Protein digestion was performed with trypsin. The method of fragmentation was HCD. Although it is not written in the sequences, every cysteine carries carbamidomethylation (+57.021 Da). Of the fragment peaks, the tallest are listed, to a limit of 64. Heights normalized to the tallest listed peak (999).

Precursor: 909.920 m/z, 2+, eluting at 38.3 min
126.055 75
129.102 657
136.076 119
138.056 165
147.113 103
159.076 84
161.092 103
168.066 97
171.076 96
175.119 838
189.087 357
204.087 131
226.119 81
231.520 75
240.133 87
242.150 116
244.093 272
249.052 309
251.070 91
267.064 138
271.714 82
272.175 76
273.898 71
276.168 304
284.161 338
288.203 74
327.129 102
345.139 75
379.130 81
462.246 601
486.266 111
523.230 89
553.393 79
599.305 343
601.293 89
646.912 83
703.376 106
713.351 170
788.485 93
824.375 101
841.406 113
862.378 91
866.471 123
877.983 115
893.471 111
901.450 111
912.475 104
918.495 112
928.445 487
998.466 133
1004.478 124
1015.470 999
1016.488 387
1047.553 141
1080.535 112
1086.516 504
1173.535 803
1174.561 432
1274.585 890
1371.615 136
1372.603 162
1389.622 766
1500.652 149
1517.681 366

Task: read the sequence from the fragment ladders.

A neutral mass of 1817.825 Da follows from the precursor at m/z 909.920 with charge 2+.

The y-ion series, read from the C-terminus, with a start of 19.018 (water plus a proton):
y1 175.119: +156.101 = R
y2 276.168: +101.049 = T
y3 462.246: +186.078 = W
y4 599.305: +137.059 = H
y5 713.351: +114.046 = N
y6 841.406: +128.055 = Q
y7 928.445: +87.039 = S
y8 1015.470: +87.025 = S
y9 1086.516: +71.046 = A
y10 1173.535: +87.019 = S
y11 1274.585: +101.050 = T
y12 1389.622: +115.037 = D
y13 1517.681: +128.059 = Q
Gap between the last y ion and the whole peptide (MH+): 301.15 = a stretch that the mass alone does not identify

From these steps alone: <gap 301.15>QDTSASSQNHWTR.

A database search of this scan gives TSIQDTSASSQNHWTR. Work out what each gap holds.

Gap 301.15 -> TSI (301.164)
Its calculated mass is 1817.829 Da, and the precursor gives 1817.825.

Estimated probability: 99%
Explained peaks:
159.076: int. SA
161.092: a2
171.076: b2-H2O
175.119: y1
189.087: b2
242.150: int. IQ
244.093: int. QD
276.168: y2
284.161: b3-H2O
327.129: int. QDT-H2O
345.139: int. QDT
462.246: y3
599.305: y4
713.351: y5
824.375: y6-NH3
841.406: y6
928.445: y7
1015.470: y8
1086.516: y9
1173.535: y10
1274.585: y11
1371.615: y12-H2O
1372.603: y12-NH3
1389.622: y12
1500.652: y13-NH3
1517.681: y13